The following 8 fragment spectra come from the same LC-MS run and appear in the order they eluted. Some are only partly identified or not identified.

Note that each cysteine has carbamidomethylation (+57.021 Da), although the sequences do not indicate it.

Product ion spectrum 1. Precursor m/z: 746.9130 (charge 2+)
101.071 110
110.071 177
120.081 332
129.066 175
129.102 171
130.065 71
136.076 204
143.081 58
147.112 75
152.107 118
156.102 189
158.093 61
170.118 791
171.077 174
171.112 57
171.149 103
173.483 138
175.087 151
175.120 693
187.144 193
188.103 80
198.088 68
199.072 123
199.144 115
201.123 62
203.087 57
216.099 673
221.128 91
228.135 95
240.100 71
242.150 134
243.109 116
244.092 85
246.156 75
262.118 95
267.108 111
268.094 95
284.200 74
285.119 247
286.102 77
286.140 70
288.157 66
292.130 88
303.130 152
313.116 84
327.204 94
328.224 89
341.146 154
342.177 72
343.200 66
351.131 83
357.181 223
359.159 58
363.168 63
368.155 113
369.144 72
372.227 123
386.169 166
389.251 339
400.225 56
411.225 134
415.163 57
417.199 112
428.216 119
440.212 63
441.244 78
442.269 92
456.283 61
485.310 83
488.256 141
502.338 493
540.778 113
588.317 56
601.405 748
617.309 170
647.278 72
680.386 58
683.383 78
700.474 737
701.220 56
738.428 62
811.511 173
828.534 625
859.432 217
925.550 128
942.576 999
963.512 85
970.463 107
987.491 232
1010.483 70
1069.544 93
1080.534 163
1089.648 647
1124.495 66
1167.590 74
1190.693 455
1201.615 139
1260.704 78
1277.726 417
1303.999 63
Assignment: TNSTFNQVVLK[hydroxyisobutyryl]R [90%]
Modifications: hydroxyisobutyrylation on K11; Molecular formula: C65H109N19O21; Intensity explained: 57%; Cleavages seen: 10 of 11; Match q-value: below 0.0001; Residues the ladder does not order: T1-N2
Peak assignments:
175.120	y1+
389.251	y2+
502.338	y3+
601.405	y4+
700.474	y5+
828.534	y6+
942.576	y7+
1089.648	y8+
1190.693	y9+
1277.726	y10+
216.099	b2+
303.130	b3+
158.093	y1-NH3+
372.227	y2-NH3+
485.310	y3-NH3+
811.511	y6-NH3+
925.550	y7-NH3+
1260.704	y10-NH3+
198.088	b2-H2O+
199.072	b2-NH3+
285.119	b3-H2O+
286.102	b3-NH3+
386.169	b4-H2O+
647.278	b6-H2O+
188.103	a2+
171.149	internal VV-CO
199.144	internal VV
228.135	internal QV
243.109	internal NQ
262.118	internal FN
327.204	internal QVV
328.224	internal LK[hydroxyisobutyryl]
342.177	internal NQV
363.168	internal TFN
441.244	internal NQVV
101.071	imm. Q
120.081	imm. F

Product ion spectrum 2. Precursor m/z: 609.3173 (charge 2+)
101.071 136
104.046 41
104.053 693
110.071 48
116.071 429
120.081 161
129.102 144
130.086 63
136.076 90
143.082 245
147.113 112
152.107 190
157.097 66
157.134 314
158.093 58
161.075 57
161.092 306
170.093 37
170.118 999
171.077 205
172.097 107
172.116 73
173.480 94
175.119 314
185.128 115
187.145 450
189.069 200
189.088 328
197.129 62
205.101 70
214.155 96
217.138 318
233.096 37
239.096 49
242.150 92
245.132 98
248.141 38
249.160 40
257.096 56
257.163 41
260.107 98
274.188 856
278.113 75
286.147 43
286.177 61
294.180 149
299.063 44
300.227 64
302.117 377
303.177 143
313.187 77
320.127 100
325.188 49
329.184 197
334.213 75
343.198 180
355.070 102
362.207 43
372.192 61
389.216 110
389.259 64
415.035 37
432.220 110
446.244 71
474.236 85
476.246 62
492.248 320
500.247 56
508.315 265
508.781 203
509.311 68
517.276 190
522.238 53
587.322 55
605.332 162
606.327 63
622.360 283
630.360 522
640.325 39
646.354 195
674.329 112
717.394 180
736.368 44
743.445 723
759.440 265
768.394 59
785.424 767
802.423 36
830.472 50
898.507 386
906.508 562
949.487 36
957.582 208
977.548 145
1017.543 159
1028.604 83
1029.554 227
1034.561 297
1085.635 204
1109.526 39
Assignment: STMLYNK[hydroxyisobutyryl]FK [90%]
Modifications: hydroxyisobutyrylation on K7; Molecular formula: C56H88N12O16S; Intensity explained: 30%; Cleavages seen: 7 of 8; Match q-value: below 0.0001; Residues the ladder does not order: S1-T2
Peak assignments:
147.113	y1+
294.180	y2+
508.315	y3+
622.360	y4+
785.424	y5+
898.507	y6+
1029.554	y7+
189.088	b2+
320.127	b3+
129.102	y1-H2O+
130.086	y1-NH3+
605.332	y4-NH3+
768.394	y5-NH3+
171.077	b2-H2O+
302.117	b3-H2O+
161.092	a2+
492.248	internal YNK[hydroxyisobutyryl]
522.238	internal MLYN
104.053	imm. M
120.081	imm. F
136.076	imm. Y

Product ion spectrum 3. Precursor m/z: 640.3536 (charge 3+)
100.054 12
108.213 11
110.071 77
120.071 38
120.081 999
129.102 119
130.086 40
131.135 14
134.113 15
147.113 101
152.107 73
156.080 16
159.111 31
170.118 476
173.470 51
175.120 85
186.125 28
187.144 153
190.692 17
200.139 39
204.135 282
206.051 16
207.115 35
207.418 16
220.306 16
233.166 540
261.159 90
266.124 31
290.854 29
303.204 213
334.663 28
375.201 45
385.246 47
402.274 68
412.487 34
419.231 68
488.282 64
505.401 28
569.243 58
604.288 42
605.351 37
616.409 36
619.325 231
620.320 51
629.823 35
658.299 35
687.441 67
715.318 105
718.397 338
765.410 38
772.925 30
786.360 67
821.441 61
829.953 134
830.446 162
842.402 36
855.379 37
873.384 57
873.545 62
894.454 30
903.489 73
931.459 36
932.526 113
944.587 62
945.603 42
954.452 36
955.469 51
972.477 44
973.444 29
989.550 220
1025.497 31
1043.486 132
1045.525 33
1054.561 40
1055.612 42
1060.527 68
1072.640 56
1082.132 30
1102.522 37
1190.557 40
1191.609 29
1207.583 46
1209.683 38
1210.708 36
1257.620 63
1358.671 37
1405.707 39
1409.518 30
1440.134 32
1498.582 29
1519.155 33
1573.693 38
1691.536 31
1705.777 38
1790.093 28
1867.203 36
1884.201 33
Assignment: LFGGSFTHQASVAK[hydroxyisobutyryl]VVGK [90%]
Modifications: hydroxyisobutyrylation on K14; Molecular formula: C88H139N23O25; Intensity explained: 45%; Cleavages seen: 13 of 17; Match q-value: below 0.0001; Residues the ladder does not order: S5-T7, S11-V12
Peak assignments:
147.113	y1+
204.135	y2+
303.204	y3+
152.107	y3++
402.274	y4+
616.409	y5+
687.441	y6+
873.545	y8+
944.587	y9+
1072.640	y10+
1209.683	y11+
605.351	y11++
772.925	y14++
829.953	y16++
903.489	y17++
261.159	b2+
375.201	b4+
129.102	y1-H2O+
130.086	y1-NH3+
186.125	y2-H2O+
385.246	y4-NH3+
1055.612	y10-NH3+
821.441	y16-NH3++
233.166	a2+
266.124	internal HQ
110.071	imm. H
120.081	imm. F

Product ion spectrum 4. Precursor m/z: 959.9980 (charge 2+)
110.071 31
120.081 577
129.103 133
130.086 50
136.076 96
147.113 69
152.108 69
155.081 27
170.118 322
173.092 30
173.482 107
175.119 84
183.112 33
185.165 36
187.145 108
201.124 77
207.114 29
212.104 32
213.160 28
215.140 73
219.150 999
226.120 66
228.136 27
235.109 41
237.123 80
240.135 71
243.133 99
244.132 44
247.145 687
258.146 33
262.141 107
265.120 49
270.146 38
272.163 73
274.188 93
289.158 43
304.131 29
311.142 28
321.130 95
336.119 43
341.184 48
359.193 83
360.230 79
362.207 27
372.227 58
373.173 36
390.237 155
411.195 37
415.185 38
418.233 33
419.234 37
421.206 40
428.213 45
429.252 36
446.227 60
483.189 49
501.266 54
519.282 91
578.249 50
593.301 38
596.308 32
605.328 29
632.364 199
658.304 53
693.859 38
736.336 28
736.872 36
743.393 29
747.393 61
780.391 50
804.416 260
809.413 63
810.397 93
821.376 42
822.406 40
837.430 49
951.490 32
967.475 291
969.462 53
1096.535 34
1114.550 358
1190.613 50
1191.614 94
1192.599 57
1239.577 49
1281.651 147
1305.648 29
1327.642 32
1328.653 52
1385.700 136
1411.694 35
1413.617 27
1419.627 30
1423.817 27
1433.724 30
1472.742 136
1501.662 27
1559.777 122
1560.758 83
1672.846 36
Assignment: FVLSSGK[hydroxyisobutyryl]FYGDLEKDK [90%]
Modifications: hydroxyisobutyrylation on K7; Molecular formula: C89H135N19O28; Intensity explained: 67%; Cleavages seen: 13 of 15; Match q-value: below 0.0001; Residues the ladder does not order: F1-V2, G6-K7
Peak assignments:
147.113	y1+
262.141	y2+
390.237	y3+
519.282	y4+
632.364	y5+
747.393	y6+
804.416	y7+
967.475	y8+
1114.550	y9+
1385.700	y11+
1472.742	y12+
736.872	y12++
1559.777	y13+
780.391	y13++
1672.846	y14+
247.145	b2+
360.230	b3+
129.103	y1-H2O+
130.086	y1-NH3+
244.132	y2-H2O+
372.227	y3-H2O+
501.266	y4-H2O+
1096.535	y9-H2O+
429.252	b4-H2O+
219.150	a2+
951.490	parent-NH3++
183.112	internal LS-H2O
185.165	internal VL-CO
201.124	internal LS
213.160	internal VL
215.140	internal LE-CO
240.135	internal EK-H2O
243.133	internal LE
258.146	internal EK
272.163	internal GK[hydroxyisobutyryl]
311.142	internal FY
336.119	internal YGD
341.184	internal SGK[hydroxyisobutyryl]-H2O
359.193	internal SGK[hydroxyisobutyryl]
362.207	internal K[hydroxyisobutyryl]F
373.173	internal EKD
415.185	internal GDLE
419.234	internal GK[hydroxyisobutyryl]F
446.227	internal SSGK[hydroxyisobutyryl]
483.189	internal FYGD
120.081	imm. F
136.076	imm. Y

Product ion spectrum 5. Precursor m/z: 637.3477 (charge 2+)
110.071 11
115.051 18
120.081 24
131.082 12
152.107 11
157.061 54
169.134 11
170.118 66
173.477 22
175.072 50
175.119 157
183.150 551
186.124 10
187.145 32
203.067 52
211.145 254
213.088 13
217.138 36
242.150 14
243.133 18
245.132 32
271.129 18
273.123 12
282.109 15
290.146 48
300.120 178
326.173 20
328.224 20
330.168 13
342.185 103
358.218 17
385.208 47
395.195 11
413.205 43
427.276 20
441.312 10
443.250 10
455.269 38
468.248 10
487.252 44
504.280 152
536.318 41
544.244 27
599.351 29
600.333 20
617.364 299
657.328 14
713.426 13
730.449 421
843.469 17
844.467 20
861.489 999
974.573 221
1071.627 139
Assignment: SDPIMLLK[hydroxyisobutyryl]DR [90%]
Modifications: hydroxyisobutyrylation on K8; Molecular formula: C55H96N14O18S; Intensity explained: 92%; Cleavages seen: 8 of 9; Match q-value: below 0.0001; Residues the ladder does not order: S1-D2
Peak assignments:
175.119	y1+
290.146	y2+
504.280	y3+
617.364	y4+
730.449	y5+
861.489	y6+
974.573	y7+
1071.627	y8+
536.318	y8++
203.067	b2+
300.120	b3+
413.205	b4+
544.244	b5+
657.328	b6+
273.123	y2-NH3+
487.252	y3-NH3+
599.351	y4-H2O+
600.333	y4-NH3+
713.426	y5-NH3+
844.467	y6-NH3+
282.109	b3-H2O+
395.195	b4-H2O+
175.072	a2+
385.208	a4+
183.150	internal PI-CO
211.145	internal PI
213.088	internal DP
217.138	internal IM-CO
245.132	internal IM
326.173	internal DPI
328.224	internal LK[hydroxyisobutyryl]
330.168	internal K[hydroxyisobutyryl]D
342.185	internal PIM
358.218	internal IML
441.312	internal LLK[hydroxyisobutyryl]
443.250	internal LK[hydroxyisobutyryl]D
455.269	internal PIML

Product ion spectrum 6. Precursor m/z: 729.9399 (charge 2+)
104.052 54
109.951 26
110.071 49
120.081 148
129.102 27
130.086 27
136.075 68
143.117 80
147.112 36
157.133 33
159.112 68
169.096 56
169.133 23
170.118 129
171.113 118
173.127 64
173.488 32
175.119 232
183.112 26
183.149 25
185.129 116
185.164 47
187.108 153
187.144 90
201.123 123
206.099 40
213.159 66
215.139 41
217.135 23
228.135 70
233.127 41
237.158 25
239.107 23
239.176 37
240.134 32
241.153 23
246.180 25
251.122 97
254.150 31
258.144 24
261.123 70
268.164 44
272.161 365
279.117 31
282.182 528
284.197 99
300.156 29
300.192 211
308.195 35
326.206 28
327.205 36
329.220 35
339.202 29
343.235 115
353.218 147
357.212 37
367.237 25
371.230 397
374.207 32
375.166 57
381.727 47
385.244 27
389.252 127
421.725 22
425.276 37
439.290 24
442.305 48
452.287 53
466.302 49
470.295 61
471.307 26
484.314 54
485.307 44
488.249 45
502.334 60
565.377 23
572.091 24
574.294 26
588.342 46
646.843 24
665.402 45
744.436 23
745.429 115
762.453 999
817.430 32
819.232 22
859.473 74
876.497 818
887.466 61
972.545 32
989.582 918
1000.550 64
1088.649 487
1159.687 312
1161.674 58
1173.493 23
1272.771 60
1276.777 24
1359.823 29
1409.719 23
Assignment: VSLAVLNPYIK[hydroxyisobutyryl]R [90%]
Modifications: hydroxyisobutyrylation on K11; Molecular formula: C68H115N17O18; Intensity explained: 79%; Cleavages seen: 10 of 11; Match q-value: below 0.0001; Residues the ladder does not order: V1-S2
Peak assignments:
175.119	y1+
389.252	y2+
502.334	y3+
665.402	y4+
762.453	y5+
876.497	y6+
989.582	y7+
1088.649	y8+
1159.687	y9+
1272.771	y10+
187.108	b2+
300.192	b3+
371.230	b4+
470.295	b5+
485.307	y3-NH3+
745.429	y5-NH3+
859.473	y6-NH3+
972.545	y7-NH3+
169.096	b2-H2O+
282.182	b3-H2O+
353.218	b4-H2O+
452.287	b5-H2O+
565.377	b6-H2O+
159.112	a2+
343.235	a4+
442.305	a5+
143.117	internal AV-CO
157.133	internal LA-CO
171.113	internal AV
173.127	internal SL-CO
183.112	internal SL-H2O
185.129	internal LA
185.164	internal VL-CO
201.123	internal SL
213.159	internal VL
228.135	internal LN
233.127	internal PY-CO
254.150	internal SLA-H2O
261.123	internal PY
272.161	internal SLA
284.197	internal LAV
327.205	internal VLN
374.207	internal PYI
375.166	internal NPY
488.249	internal LNPY
588.342	internal PYIK[hydroxyisobutyryl]
136.075	imm. Y

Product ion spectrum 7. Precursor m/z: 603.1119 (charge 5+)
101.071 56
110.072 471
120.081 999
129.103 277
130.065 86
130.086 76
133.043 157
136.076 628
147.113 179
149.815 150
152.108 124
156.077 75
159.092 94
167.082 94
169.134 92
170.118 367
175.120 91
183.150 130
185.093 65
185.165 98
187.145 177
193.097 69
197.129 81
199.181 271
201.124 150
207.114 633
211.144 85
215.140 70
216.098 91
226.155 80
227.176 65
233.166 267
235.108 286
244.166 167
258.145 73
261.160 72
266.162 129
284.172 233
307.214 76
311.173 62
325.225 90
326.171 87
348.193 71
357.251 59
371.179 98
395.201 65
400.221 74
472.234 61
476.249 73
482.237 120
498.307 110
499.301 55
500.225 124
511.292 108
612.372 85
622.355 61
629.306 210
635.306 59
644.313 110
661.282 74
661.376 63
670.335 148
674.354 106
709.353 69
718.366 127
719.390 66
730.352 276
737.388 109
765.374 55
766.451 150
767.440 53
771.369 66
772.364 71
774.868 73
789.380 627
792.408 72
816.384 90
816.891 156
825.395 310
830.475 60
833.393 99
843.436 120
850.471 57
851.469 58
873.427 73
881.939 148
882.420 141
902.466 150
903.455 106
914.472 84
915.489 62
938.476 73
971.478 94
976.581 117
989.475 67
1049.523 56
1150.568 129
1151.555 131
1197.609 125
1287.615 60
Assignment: KPVEGYDISFLITNFHTEQMYK[hydroxyisobutyryl]HK [90%]
Modifications: hydroxyisobutyrylation on K22; Molecular formula: C139H207N33O40S; Intensity explained: 64%; Cleavages seen: 18 of 23; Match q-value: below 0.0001; Residues the ladder does not order: K1-P2, E4-G5, S9-F10, N14-F15, E18-Q19
Peak assignments:
147.113	y1+
284.172	y2+
498.307	y3+
661.376	y4+
792.408	y5+
1049.523	y7+
1150.568	y8+
1287.615	y9+
644.313	y9++
774.868	y11++
825.395	y12++
881.939	y13++
938.476	y14++
226.155	b2+
325.225	b3+
511.292	b5+
674.354	b6+
789.380	b7+
902.466	b8+
129.103	y1-H2O+
130.086	y1-NH3+
266.162	y2-H2O+
903.455	y6-NH3+
635.306	y9-H2O++
816.384	y12-H2O++
816.891	y12-NH3++
873.427	y13-NH3++
307.214	b3-H2O+
771.369	b7-H2O+
772.364	b7-NH3+
971.478	b9-H2O+
169.134	internal PV-CO
187.145	internal IT-CO
197.129	internal PV
199.181	internal LI-CO
201.124	internal IS
207.114	internal SF-CO
215.140	internal IT
216.098	internal TN
227.176	internal LI
233.166	internal FL-CO
235.108	internal SF
261.160	internal FL
326.171	internal PVE
348.193	internal ISF
476.249	internal ITNF
500.225	internal TNFH
661.282	internal PVEGYD
101.071	imm. Q
110.072	imm. H
120.081	imm. F
136.076	imm. Y

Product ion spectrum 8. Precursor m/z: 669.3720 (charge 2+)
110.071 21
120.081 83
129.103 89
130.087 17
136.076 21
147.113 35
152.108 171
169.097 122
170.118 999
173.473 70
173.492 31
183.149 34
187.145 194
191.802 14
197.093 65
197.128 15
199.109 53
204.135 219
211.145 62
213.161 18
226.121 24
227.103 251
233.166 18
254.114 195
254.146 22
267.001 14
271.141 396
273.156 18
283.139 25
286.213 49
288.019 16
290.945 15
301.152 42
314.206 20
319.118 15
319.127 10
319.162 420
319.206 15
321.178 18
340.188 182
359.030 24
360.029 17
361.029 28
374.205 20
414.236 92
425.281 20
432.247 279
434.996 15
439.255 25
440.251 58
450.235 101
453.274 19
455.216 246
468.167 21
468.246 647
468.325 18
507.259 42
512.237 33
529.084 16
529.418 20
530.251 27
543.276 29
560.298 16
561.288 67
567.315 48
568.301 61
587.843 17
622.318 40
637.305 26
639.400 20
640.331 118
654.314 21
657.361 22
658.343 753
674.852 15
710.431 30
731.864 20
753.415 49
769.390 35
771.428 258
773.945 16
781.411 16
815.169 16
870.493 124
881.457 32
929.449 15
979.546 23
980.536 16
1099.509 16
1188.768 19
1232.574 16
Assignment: TNK[Lactyl]ELLVFSSK [80%]
Peak assignments:
147.113	y1+
321.178	y3+
468.246	y4+
567.315	y5+
658.343	b5+
771.428	b6+
870.493	b7+
129.103	y1-H2O+
130.087	y1-NH3+
450.235	y4-H2O+
640.331	b5-H2O+
753.415	b6-H2O+
120.081	imm. F

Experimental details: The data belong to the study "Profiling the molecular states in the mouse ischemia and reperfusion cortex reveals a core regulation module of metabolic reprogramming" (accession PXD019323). The sample comes from Mus musculus. Proteins were proteolysed with trypsin. Run on Q Exactive Plus, fragmented with HCD.